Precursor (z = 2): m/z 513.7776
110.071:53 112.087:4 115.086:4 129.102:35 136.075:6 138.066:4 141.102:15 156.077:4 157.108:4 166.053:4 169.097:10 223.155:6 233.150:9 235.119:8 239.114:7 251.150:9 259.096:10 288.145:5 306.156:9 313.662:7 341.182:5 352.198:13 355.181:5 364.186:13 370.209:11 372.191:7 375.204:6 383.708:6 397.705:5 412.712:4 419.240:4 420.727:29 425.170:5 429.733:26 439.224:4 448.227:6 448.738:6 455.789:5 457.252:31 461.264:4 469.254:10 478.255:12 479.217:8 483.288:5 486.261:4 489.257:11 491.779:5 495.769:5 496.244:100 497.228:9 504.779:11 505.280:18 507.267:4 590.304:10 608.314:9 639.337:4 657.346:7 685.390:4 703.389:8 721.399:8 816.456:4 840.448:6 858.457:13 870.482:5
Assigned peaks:
m/z 110.071: H immonium
m/z 420.727: y7-H2O²⁺
m/z 429.733: y7²⁺
m/z 141.102: a2
m/z 858.457: y7
m/z 352.198: y3-H2O
m/z 478.255: y8²⁺
m/z 370.209: y3
m/z 489.257: y4-H2O
m/z 469.254: y8-H2O²⁺
m/z 169.097: b2
m/z 590.304: y5-H2O
m/z 233.150: y2
m/z 306.156: b3
m/z 608.314: y5
m/z 251.150: int(HL)
m/z 703.389: y6-H2O
m/z 721.399: y6
m/z 235.119: int(PH)
m/z 239.114: int(TH)
m/z 657.346: b6
m/z 223.155: int(HL-CO)
m/z 840.448: y7-H2O
m/z 448.227: b8²⁺
m/z 288.145: b3-H2O
m/z 397.705: b7²⁺
m/z 507.267: y4
m/z 439.224: b8-H2O²⁺
m/z 419.240: b4
m/z 639.337: b6-H2O
Putative IDs:
1) APHLTHHTL, probability 99%
Modifications: none | Formula: C46H71N15O12 | Calculated monoisotopic mass: 1025.5407 Da | Share of listed intensity explained: 48% | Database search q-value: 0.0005 | From protein: Queuine tRNA-ribosyltransferase accessory subunit 2 (QTRT2, Q9H974) | Protein positions: 42-50 | Residues whose order the peaks leave open: none

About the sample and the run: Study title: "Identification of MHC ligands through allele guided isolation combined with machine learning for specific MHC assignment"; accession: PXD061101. Species of origin: Homo sapiens. Conditions of this sample: strain: LP-1; material: cell line MHC class I immunopeptides; extract: 35% acetonitrile C18 elution. Proteolytic digestion was not part of the sample preparation. MS2 spectra: HCD, acquired on Q Exactive.